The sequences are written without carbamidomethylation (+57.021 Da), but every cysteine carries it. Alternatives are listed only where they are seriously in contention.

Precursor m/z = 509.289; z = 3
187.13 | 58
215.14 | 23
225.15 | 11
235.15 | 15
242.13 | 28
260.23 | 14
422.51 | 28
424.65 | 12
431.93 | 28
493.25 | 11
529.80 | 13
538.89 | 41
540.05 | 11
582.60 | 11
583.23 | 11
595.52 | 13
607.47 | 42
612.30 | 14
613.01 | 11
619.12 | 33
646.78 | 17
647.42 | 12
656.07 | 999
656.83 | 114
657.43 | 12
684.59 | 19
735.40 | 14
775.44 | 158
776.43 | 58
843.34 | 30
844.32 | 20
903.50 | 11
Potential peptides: no reliable match
Precursor neutral mass: 1524.845 Da

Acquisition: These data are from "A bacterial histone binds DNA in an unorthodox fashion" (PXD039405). Sample details: organism: Bdellovibrio bacteriovorus; material: cells; extract: sucrose gradient top fraction (soluble cytosolic proteins); method: LTQ Orbitrap Velos, CID, 120 min stepped gradient. Peptides were generated by digestion with trypsin. Fragmentation: CID. The fragment scans are low resolution (about ±0.5 m/z).